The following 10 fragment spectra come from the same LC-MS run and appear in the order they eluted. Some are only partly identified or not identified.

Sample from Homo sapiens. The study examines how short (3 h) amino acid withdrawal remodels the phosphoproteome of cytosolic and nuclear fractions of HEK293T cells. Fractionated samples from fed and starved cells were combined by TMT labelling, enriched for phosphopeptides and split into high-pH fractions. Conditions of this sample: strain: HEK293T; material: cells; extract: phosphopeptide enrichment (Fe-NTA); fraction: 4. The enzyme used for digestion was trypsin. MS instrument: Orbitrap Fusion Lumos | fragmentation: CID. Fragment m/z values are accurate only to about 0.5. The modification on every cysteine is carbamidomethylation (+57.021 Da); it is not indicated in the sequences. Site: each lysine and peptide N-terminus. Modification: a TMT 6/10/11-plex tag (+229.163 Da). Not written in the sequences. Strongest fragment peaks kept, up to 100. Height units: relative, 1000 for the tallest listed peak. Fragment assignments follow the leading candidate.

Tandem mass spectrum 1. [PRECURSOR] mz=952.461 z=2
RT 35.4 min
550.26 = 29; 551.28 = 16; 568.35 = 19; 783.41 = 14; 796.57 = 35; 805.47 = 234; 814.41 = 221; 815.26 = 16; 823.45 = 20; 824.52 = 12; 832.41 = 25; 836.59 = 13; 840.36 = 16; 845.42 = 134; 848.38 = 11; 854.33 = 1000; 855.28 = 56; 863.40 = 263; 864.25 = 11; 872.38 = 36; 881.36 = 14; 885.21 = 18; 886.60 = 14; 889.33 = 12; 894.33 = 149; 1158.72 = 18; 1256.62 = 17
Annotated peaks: 568.35 -> b3-98 | 848.38 -> b5-98 | 805.47 -> a4
Proposed sequence: RLS(ph)S(ph)LRASTS(ph)K
Probability correct: 20%
Next best: RLS(ph)S(ph)LRAS(ph)TSK, 20%; RLS(ph)S(ph)LRAST(ph)SK, 10%; RLS(ph)SLRAS(ph)TS(ph)K, 10%; anything else, 40%
Too few site-determining ions to place the modification firmly.

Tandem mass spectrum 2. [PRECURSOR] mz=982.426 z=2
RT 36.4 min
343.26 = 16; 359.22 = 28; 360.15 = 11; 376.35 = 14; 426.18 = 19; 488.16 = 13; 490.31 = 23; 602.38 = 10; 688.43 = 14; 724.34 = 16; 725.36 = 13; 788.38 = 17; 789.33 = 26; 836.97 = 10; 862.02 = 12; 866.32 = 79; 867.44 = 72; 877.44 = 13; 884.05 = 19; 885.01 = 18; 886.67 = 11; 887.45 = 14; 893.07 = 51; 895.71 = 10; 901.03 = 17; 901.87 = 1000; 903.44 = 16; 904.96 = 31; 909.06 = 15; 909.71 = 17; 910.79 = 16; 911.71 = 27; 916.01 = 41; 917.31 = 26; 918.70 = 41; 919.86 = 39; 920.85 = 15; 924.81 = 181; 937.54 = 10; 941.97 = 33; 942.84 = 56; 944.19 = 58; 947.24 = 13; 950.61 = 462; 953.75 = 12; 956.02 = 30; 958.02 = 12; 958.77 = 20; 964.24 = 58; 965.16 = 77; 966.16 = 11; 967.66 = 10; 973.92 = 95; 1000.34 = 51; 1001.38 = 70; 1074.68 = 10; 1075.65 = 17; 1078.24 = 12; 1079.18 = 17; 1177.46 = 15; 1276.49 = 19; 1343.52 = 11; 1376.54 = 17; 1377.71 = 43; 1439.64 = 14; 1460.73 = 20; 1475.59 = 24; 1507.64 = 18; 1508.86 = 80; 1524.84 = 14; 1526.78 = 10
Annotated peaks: 359.22 -> y3 +PSR | 964.24 -> y8 | 1377.71 -> y12 | 490.31 -> b2 +LM(ox) | 1000.34 -> b7 | 866.32 -> y8-98 | 1376.54 -> y13-98 | 1507.64 -> b12-98
Proposed sequence: LM(ox)PSNPDSGMYS(ph)PSR
Probability correct: 65%
Next best: anything else, 35%

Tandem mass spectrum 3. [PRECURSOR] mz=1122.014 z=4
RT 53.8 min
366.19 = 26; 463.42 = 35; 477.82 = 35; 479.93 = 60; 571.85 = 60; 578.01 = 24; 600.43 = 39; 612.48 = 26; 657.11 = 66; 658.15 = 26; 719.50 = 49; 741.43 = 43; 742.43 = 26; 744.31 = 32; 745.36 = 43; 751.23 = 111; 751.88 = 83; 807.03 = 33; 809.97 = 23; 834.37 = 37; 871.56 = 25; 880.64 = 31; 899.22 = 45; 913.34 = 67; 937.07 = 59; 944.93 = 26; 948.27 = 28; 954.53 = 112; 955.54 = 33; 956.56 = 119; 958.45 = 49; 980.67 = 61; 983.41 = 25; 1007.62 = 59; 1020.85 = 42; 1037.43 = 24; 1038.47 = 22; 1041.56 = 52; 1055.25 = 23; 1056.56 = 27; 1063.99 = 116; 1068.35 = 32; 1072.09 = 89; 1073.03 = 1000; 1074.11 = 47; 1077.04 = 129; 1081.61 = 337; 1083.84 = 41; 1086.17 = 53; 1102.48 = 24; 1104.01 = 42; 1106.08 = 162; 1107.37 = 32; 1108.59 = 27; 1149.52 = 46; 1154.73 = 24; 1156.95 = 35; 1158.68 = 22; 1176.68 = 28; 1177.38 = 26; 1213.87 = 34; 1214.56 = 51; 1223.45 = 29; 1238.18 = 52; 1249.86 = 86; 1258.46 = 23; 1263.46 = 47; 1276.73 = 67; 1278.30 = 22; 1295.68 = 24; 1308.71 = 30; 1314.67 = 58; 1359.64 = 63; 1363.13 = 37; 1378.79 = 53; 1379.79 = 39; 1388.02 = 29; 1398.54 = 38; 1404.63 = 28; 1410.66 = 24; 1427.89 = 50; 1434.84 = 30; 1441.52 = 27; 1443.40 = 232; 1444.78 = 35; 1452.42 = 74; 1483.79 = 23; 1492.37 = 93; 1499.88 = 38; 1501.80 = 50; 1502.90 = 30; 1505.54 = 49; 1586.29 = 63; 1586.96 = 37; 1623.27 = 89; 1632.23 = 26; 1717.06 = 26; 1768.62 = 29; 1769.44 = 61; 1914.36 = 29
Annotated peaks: 463.42 -> y2 +SK | 600.43 -> y3 +H | 954.53 -> y7 | 1041.56 -> y8 +S | 1404.63 -> y11 +M(ox)DT | 1501.80 -> y12 +P | 751.23 -> y12^2 | 980.67 -> y16^2 | 1238.18 -> y20^2 | 1295.68 -> y21^2 +D | 958.45 -> b4 | 1154.73 -> b6 +PV | 1363.13 -> b19^2 | 1492.37 -> b21^2 +EE | 612.48 -> b7-98^2 | 741.43 -> b9-98^2 | 956.56 -> b13-98^2 | 1149.52 -> b16-98^2 | 1249.86 -> b18-98^2 | 1378.79 -> b20-98^2 | 1443.40 -> b21-98^2 | 955.54 -> y7 isotope | 1502.90 -> y12 isotope
Proposed sequence: IKEEPVS(ph)EEGEEDEEQEAEEEPM(ox)DTSPSGLHSK selected as M+1
Probability correct: 98%
Calculated monoisotopic mass: 4483.0242 Da
Matched intensity: 24%
Bonds covered: 12 of 32
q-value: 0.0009

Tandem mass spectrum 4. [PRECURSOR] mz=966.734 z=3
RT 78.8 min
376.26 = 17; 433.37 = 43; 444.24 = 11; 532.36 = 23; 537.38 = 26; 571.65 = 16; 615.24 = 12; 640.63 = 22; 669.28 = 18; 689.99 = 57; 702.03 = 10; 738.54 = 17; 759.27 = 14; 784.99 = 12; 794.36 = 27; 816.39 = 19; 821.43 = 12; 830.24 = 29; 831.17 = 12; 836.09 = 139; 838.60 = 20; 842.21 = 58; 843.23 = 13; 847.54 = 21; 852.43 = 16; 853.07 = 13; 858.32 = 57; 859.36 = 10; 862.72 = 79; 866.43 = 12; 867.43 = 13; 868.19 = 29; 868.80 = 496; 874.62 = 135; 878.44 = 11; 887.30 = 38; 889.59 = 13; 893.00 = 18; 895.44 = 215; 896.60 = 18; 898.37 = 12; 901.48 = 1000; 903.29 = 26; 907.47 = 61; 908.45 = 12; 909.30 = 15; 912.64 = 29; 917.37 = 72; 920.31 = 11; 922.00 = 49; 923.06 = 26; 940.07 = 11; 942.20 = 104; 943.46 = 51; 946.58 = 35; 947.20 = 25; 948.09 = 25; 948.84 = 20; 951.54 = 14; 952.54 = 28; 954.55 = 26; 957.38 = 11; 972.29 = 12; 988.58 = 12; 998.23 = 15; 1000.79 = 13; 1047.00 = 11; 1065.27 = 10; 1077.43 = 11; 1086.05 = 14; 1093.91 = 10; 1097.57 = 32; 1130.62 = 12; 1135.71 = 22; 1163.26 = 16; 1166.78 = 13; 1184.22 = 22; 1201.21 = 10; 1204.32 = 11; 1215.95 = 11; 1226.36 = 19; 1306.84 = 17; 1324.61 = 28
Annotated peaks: 433.37 -> y2 +GK | 532.36 -> y3 +V | 887.30 -> y6 +AFH | 537.38 -> y8^2 +GE | 858.32 -> b6 | 1324.61 -> b10 | 942.20 -> b14^2 | 1097.57 -> b9-98 | 901.48 -> y13^2 or a7 | 859.36 -> b6 isotope
Proposed sequence: HTFSGVAS(ph)VES(ph)S(ph)S(ph)GEAFHVGK
Probability correct: 85%
Next best: HTFS(ph)GVASVES(ph)S(ph)S(ph)GEAFHVGK, 10%
Too few site-determining ions to place the modification firmly.
Calculated monoisotopic mass: 2897.1882 Da
Matched intensity: 36%
Bonds covered: 7 of 20
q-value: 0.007

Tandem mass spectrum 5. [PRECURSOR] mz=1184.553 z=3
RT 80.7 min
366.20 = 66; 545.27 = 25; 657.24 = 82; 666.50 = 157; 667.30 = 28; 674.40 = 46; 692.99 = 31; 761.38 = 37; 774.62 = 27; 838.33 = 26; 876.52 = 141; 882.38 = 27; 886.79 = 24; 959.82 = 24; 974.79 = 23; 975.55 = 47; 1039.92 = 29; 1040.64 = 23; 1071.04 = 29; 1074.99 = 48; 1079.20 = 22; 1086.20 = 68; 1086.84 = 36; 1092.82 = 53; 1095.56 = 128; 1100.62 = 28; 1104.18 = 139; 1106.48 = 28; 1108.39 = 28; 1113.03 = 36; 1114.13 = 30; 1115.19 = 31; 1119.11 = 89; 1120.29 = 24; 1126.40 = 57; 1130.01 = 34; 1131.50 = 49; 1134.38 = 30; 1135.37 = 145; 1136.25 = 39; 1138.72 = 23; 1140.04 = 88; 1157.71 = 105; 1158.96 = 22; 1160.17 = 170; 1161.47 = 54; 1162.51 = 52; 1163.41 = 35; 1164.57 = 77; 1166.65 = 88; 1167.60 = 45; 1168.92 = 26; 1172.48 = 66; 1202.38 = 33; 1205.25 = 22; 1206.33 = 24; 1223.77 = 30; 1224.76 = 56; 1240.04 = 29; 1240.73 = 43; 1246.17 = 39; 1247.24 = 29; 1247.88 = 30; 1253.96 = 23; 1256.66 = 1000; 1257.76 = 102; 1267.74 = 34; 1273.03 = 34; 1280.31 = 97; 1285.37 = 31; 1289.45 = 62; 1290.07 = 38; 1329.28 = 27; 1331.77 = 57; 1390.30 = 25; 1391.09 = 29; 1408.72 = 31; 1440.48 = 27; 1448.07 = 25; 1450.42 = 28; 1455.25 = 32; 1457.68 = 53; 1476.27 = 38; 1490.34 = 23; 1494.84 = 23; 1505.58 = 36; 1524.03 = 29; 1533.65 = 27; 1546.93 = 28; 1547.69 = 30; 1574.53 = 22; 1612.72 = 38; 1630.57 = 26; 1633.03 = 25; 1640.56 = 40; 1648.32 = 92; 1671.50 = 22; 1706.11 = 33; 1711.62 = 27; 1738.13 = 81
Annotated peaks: 1331.77 -> y9 | 666.50 -> y9^2 | 1104.18 -> y17^2 | 545.27 -> b3 +MLA | 674.40 -> b4 +E | 761.38 -> b5 +S | 876.52 -> b6 +D | 1172.48 -> b8 +ES(ph) | 1224.76 -> y20-98^2 | 1390.30 -> y23-98^2 | 1490.34 -> y25-98^2 | 1546.93 -> y26-98^2 | 1131.50 -> b9-98 | 1240.04 -> b19-98^2 | 1280.31 -> b19-18^2 | 1095.56 -> y17-17^2 or y17-18^2
Proposed sequence: MLAESDES(ph)GDEESVSQTDKTELQNTLR selected as M+1
Probability correct: 90%
Calculated monoisotopic mass: 3549.6435 Da
Matched intensity: 20%
Bonds covered: 7 of 26

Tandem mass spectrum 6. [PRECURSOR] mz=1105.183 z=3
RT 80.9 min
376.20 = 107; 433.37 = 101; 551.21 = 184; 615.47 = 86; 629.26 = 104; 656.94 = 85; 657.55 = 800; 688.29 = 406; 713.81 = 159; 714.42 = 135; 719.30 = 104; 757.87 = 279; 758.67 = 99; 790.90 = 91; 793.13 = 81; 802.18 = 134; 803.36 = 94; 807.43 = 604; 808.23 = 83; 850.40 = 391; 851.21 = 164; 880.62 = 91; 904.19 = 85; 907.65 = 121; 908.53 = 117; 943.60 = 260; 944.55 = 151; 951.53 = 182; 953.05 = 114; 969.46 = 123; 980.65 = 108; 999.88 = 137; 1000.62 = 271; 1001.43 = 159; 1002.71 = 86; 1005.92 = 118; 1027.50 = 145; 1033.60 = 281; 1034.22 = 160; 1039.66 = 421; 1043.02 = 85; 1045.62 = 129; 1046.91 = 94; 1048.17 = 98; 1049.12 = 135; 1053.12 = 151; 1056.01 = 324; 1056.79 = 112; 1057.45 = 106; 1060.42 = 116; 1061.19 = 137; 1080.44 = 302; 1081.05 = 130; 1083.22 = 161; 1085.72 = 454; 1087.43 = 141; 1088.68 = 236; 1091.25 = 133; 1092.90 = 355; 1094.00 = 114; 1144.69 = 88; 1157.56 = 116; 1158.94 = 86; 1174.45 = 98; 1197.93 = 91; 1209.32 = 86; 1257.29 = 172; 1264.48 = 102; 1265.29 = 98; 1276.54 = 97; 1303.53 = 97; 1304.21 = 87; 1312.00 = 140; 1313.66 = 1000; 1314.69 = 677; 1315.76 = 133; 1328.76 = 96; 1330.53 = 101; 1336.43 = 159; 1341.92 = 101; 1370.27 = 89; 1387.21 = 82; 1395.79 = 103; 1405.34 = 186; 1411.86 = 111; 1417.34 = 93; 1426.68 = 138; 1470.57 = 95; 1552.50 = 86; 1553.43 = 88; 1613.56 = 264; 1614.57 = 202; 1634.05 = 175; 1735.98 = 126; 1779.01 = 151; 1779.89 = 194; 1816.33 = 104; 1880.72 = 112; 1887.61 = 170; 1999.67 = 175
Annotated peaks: 376.20 -> y1 +K | 433.37 -> y2 +G | 688.29 -> y5 +PSA | 551.21 -> y9^2 | 1313.66 -> y11 +PD | 657.55 -> y11^2 | 1426.68 -> y12 +L | 850.40 -> y15^2 +SGQ(deam) | 1092.90 -> y20^2 | 1027.50 -> b7 | 1257.29 -> b9 +TE | 1613.56 -> b13 | 1999.67 -> b17 | 1000.62 -> b17^2 | 1049.12 -> b18^2 +P | 1405.34 -> b25^2 | 951.53 -> b17-98^2 | 999.88 -> b18-98^2 | 1039.66 -> b18-18^2 | 1057.45 -> b19-98^2 | 802.18 -> y6 or b14-98^2 | 1314.69 -> y11 isotope | 1614.57 -> b13 isotope
Proposed sequence: EEGS(ph)LSDTEADAVSGQ(deam)LPDPTTNPSAGK selected as M+1
Probability correct: 60%
Next best: EEGS(ph)LSDTEADAVSGQLPDPTTN(deam)PSAGK selected as M+1, 30%

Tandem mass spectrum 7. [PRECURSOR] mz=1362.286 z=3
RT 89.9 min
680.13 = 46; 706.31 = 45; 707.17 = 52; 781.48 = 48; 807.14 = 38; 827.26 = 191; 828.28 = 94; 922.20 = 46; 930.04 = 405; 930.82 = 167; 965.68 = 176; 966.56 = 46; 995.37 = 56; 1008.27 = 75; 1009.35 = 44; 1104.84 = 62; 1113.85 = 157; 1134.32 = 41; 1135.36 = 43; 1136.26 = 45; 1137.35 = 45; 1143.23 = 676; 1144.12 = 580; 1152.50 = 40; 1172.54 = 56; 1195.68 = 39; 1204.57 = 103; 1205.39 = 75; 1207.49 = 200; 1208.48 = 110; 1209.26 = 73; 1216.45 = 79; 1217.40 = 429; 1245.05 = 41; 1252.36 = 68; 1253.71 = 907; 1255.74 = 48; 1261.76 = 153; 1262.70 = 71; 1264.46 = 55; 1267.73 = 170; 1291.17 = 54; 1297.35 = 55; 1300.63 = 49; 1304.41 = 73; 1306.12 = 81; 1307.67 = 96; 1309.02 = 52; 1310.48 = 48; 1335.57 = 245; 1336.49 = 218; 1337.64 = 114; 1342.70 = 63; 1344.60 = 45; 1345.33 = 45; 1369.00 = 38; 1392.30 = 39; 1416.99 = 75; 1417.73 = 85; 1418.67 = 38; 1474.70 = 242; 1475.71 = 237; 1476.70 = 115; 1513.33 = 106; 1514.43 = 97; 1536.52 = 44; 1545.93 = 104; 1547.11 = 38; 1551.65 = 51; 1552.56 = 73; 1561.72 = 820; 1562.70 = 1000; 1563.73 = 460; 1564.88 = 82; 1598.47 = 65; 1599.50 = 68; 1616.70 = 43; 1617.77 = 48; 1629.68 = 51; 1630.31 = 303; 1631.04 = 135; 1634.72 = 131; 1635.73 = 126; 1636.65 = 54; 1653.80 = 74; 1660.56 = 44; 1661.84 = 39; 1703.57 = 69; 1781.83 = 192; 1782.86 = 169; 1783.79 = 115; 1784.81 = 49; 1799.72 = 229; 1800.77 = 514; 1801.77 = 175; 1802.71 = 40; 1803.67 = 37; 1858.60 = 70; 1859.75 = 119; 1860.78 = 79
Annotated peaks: 1207.49 -> y11 | 1474.70 -> y14 +PAV | 1561.72 -> y15 +S | 930.04 -> y18^2 +PTV | 965.68 -> y19^2 +A | 1143.23 -> y22^2 +PEE | 1216.45 -> y23^2 +F | 827.26 -> b5 | 995.37 -> b7 +PA | 1551.65 -> b12 | 1799.72 -> b14 +TF | 1113.85 -> b18^2 | 1335.57 -> b10-18 | 1634.72 -> b13-18 | 1630.31 -> b29-18^2 | 1781.83 -> b32-18^2 or b14-18 | 828.28 -> b5 isotope | 1208.48 -> y11 isotope | 1336.49 -> b10-18 isotope | 1475.71 -> y14 isotope
Proposed sequence: GS(ph)PEFPAQETPTTFPEEAPTVSPAVAQSNSSEEEAR selected as M+1
Probability correct: 70%
Next best: GS(ph)PEFPAQETPTTFPEEAPTVSPAVAQSN(deam)SSEEEAR, 25%
The extra dalton could be deamidation or an isotope peak.

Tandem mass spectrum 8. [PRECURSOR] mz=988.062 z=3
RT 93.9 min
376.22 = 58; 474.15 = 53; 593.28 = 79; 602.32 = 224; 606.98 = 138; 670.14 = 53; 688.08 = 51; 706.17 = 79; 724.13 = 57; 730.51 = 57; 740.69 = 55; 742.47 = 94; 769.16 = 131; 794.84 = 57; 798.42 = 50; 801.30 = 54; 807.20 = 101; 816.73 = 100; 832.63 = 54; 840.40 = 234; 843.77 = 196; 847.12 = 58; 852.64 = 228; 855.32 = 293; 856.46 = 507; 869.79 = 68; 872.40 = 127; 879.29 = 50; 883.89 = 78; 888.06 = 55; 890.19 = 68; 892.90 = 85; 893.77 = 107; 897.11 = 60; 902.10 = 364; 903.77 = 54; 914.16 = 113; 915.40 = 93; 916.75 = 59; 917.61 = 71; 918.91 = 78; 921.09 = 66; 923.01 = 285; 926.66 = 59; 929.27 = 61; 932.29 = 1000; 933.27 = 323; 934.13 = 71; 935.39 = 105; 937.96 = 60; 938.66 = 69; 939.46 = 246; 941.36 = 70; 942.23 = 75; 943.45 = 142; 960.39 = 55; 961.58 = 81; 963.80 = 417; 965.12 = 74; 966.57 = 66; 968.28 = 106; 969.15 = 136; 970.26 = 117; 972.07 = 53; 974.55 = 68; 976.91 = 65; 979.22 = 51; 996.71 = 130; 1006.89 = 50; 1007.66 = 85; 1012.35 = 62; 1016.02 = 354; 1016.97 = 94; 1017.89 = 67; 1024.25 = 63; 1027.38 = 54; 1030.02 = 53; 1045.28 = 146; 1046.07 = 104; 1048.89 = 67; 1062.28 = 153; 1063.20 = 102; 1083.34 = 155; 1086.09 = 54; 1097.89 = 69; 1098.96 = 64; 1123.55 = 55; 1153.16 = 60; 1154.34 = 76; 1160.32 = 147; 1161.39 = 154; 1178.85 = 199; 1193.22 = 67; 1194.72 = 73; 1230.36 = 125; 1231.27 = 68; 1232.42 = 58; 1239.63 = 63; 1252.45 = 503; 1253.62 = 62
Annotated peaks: 606.98 -> y6 | 932.29 -> y9 +PEV | 1045.28 -> y10 +L | 1160.32 -> y11 +D | 593.28 -> b3 +FSE | 724.13 -> b4 +M | 855.32 -> b5 +M | 969.15 -> b6 +N | 1083.34 -> b7 +N | 1230.36 -> b8 +M(ox) | 852.64 -> b13^2 | 902.10 -> b14^2 +V | 1016.02 -> b16^2 +DL | 1178.85 -> b19^2 +PEV | 914.16 -> y9-18 | 892.90 -> b14-18^2 | 933.27 -> y9 isotope | 1231.27 -> b8 isotope
Proposed sequence: FSEMMNNM(ox)GGDEDVDLPEVDGADDD
Probability correct: 85%
Next best: anything else, 15%
Calculated monoisotopic mass: 2961.1677 Da
Matched intensity: 33%
Bonds covered: 11 of 24
Specificity: one end was not made by the enzyme

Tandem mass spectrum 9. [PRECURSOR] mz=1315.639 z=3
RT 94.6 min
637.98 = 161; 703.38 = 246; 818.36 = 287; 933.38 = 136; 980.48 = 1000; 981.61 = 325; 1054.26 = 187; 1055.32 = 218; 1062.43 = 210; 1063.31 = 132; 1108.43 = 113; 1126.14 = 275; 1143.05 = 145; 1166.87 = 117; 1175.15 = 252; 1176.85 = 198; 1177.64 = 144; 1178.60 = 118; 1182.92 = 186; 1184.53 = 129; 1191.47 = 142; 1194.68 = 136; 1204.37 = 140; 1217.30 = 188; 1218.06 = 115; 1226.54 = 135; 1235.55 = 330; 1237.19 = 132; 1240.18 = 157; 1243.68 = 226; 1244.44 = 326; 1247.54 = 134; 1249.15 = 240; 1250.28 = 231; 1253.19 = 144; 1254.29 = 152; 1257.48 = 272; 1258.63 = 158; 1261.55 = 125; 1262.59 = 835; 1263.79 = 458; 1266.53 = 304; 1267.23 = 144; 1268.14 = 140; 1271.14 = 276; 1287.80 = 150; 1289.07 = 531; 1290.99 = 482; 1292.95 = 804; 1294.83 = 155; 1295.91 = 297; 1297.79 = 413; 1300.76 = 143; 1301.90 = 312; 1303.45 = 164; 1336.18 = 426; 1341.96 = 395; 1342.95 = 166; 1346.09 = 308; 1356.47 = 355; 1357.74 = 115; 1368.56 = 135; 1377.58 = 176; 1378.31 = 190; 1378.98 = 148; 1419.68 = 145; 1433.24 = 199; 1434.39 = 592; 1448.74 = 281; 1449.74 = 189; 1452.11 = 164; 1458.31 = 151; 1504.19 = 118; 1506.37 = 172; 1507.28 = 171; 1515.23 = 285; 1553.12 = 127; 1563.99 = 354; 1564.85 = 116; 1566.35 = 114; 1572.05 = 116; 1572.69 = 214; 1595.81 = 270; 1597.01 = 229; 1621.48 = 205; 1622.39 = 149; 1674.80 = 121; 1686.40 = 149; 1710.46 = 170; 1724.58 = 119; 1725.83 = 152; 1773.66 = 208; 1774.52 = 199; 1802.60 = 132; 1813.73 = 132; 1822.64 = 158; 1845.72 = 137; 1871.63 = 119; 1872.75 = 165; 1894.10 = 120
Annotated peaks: 703.38 -> y4 | 818.36 -> y5 +D | 933.38 -> y6 +D | 1062.43 -> y7 +E | 1191.47 -> y8 +E | 1262.59 -> y9 +A | 1377.58 -> y10 +D | 1448.74 -> y11 +A | 1595.81 -> y12 +F | 1822.64 -> y31^2 | 1194.68 -> b10 | 1341.96 -> b23^2 | 1506.37 -> b26^2 +AEE | 1563.99 -> b27^2 +D | 1621.48 -> b28^2 +D | 980.48 -> b8-18 | 1126.14 -> b20-98^2 | 1235.55 -> b22-98^2 | 1292.95 -> b23-98^2 | 1773.66 -> y30^2 or y31-98^2 | 981.61 -> b8-18 isotope | 1063.31 -> y7 isotope | 1449.74 -> y11 isotope
Proposed sequence: APQAGSRTPVPSTVQANT(ph)FEFADAEEDDEVKV selected as M+1
Probability correct: 55%
Next best: APQAGSRTPVPS(ph)TVQANTFEFADAEEDDEVKV selected as M+1, 25%; APQAGSRTPVPST(ph)VQANTFEFADAEEDDEVKV selected as M+1, 10%
Too few site-determining ions to place the modification firmly.

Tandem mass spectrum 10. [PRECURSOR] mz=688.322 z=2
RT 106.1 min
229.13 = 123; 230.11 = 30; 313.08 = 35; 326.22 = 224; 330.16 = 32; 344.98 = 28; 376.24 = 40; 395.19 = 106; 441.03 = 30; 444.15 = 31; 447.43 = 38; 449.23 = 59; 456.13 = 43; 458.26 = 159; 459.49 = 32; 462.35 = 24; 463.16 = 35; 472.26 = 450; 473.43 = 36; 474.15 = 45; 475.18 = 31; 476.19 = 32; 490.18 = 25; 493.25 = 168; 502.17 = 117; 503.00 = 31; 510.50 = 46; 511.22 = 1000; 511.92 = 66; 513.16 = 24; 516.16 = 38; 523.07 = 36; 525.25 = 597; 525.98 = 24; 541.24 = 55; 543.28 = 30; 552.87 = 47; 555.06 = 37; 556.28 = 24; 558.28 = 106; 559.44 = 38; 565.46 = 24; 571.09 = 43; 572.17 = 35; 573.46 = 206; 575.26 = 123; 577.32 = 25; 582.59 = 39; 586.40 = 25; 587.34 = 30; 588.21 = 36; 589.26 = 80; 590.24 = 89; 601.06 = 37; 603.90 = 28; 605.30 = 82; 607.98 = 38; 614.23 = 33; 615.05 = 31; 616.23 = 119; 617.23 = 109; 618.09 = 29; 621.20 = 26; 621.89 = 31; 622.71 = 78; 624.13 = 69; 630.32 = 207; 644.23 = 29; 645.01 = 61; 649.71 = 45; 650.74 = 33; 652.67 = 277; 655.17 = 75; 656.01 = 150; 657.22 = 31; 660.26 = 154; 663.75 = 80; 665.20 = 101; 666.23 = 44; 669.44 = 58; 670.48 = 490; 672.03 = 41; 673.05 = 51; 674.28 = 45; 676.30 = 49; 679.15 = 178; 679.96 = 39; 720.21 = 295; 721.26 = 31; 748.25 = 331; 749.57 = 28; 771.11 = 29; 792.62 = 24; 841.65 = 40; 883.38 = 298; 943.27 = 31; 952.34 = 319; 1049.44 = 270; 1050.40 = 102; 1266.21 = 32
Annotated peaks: 229.13 -> y2 +PL | 326.22 -> y3 +P | 493.25 -> y4 +S(ph) | 458.26 -> b2 +DL | 605.30 -> b3 +F | 720.21 -> b4 +D | 883.38 -> b5 +Y | 395.19 -> y4-98 | 558.28 -> y5-98 | 587.34 -> b3-18 | 952.34 -> b6-98 | 1049.44 -> b7-98 | 525.25 -> b7-98^2 | 577.32 -> a3 | 679.15 -> p-18^2 | 559.44 -> y5-98 isotope | 721.26 -> b4 isotope
Proposed sequence: DLFDYS(ph)PPL
Probability correct: 99%
Calculated monoisotopic mass: 1374.6311 Da
Matched intensity: 31%
Bonds covered: 6 of 8
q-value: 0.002
Specificity: one end was not made by the enzyme